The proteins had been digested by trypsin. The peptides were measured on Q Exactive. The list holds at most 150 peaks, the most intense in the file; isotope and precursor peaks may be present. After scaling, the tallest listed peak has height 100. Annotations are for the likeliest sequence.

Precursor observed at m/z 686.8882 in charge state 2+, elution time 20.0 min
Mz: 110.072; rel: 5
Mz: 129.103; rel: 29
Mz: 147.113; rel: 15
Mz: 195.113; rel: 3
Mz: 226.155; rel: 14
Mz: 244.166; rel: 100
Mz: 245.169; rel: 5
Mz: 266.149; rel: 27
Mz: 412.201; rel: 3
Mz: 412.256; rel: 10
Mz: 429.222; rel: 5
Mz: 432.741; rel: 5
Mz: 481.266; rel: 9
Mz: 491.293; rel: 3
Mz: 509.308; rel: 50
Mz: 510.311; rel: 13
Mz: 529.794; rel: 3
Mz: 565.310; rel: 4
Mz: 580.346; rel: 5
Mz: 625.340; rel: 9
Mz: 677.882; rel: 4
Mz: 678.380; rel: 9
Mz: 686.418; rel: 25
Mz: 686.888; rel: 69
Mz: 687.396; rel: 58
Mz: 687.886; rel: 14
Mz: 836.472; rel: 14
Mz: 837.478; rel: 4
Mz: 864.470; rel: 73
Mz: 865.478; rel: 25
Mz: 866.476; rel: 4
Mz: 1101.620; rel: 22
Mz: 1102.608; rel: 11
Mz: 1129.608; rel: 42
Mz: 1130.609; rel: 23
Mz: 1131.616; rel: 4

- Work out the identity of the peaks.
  {"147.113": "y1+ +K", "244.166": "y2+ +P", "412.256": "y4+ +PA", "509.308": "y5+ +P", "580.346": "y6+ +A", "429.222": "b4+", "625.340": "b6+ +PV", "864.470": "b9+ +PAA", "432.741": "b9++", "481.266": "b10++ +P", "529.794": "b11++ +P", "1129.608": "b12+ +A", "565.310": "b12++", "129.103": "y1-H2O+", "226.155": "y2-H2O+", "836.472": "a9+", "1101.620": "a12+", "677.882": "precursor-H2O++", "678.380": "precursor-NH3++", "686.888": "precursor++", "195.113": "int(PP)", "266.149": "int(APP)", "245.169": "y2+ 13C", "510.311": "y5+ 13C", "837.478": "a9+ 13C", "865.478": "b9+ 13C", "866.476": "b9+ 13C2", "1130.609": "b12+ 13C", "1131.616": "b12+ 13C2"}

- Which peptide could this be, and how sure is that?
  * QGSRPVPAAPPAPK	99%

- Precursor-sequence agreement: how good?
  That is an error of -0.3 ppm, since the calculated m/z is 686.8884.

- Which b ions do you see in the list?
  b4, b6, b9, b10, b11 and b12.

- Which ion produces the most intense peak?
  The peak at m/z 244.166 is assigned to y2+, which represents the last 2 residues (PK), charge 1+.